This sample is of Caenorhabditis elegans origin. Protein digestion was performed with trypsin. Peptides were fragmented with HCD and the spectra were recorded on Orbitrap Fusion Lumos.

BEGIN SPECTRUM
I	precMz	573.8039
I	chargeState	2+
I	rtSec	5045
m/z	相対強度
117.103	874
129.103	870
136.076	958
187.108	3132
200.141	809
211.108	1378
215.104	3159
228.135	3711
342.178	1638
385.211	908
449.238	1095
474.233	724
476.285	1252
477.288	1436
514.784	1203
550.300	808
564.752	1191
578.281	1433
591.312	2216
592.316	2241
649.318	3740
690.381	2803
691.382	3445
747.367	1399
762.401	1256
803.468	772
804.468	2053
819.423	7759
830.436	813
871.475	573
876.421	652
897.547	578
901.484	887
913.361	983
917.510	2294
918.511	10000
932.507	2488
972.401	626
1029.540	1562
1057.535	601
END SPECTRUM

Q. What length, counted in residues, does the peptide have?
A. Its length is 12 residues.

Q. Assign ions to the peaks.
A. {"129.103": "y1-H2O", "187.108": "a2", "215.104": "b2", "385.211": "b4", "449.238": "y5", "578.281": "y6", "649.318": "y7", "762.401": "y8", "819.423": "y9", "932.507": "y10"}

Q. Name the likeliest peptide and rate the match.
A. {"DVIGLAETGSGK": "almost certain, 99%"}
Likely co-fragmented peptide: VQNLVDLTSR [z=2] - b2 228.135, b3 342.178, y4 476.285, y5 591.312, y6 690.381, y7 803.468, y8 917.510